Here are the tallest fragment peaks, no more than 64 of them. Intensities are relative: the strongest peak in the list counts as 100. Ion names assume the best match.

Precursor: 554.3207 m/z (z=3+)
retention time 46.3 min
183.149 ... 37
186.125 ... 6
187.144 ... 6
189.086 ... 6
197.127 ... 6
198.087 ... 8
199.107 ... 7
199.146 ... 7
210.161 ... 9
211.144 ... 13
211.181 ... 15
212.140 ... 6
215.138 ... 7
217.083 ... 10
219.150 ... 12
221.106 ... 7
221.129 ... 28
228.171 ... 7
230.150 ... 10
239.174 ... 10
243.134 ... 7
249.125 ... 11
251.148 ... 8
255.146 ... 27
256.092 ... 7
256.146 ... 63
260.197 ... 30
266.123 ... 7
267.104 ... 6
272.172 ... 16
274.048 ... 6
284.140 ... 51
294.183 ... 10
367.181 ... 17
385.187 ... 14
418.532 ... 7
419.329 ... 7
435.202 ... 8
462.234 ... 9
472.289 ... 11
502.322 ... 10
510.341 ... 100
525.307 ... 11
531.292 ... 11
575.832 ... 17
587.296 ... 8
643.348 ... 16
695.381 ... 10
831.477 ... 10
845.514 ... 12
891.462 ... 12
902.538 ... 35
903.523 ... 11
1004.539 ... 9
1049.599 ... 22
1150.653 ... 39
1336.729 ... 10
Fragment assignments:
ion	m/z
y2	260.197
y4	502.322
y8	845.514
y9	902.538
y10	1049.599
y10(2+)	525.307
y11	1150.653
y11(2+)	575.832
y12	1336.729
b2	228.171
b2-H2O	210.161
b2-NH3	211.144
internal PWT-H2O	367.181
internal PWT	385.187
internal WTF	435.202
Putative peptide: KVPWTFGGGTKLEIK - 99%
Modifications: none
Calculated monoisotopic mass: 1659.9348 Da
Precursor mass error: +3.3 ppm
Intensity explained: 29%
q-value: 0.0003

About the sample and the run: Protein digestion was performed with trypsin. The measurements used Q Exactive as the mass spectrometer and HCD for fragmentation.